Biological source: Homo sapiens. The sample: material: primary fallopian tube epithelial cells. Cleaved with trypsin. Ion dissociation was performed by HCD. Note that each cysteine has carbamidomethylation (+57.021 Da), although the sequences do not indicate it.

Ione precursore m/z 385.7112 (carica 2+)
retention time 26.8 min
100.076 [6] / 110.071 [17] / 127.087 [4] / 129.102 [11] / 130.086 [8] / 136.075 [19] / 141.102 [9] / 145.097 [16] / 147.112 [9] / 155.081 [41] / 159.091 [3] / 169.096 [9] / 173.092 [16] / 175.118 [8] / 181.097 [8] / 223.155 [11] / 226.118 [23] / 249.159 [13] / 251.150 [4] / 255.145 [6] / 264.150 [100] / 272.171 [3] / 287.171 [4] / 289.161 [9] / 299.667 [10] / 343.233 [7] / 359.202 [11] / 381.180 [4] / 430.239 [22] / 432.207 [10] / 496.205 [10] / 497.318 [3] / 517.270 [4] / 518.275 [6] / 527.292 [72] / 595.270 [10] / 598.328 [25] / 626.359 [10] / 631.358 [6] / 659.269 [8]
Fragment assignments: [(264.15, "y5++"), (527.29, "y5+"), (155.08, "b2-H2O+"), (598.33, "y6+"), (226.12, "b3-H2O+"), (430.24, "y4+"), (145.10, "a2+"), (173.09, "b2+"), (359.20, "y3+"), (299.67, "y6++"), (141.10, "internal-AP-CO"), (169.10, "internal-AP"), (175.12, "y1+"), (255.15, "y2-NH3+"), (272.17, "y2+")]
Proposed peptides:
#1 ATAPASPR | 0.99
Chemical formula: C32H55N11O11; Calculated monoisotopic mass: 769.4083 Da; Error: -0.5 ppm; Intensity explained: 64%; Taxon: Homo sapiens; Neutral mass: 769.408 Da; Residues the ladder does not order: A1-T2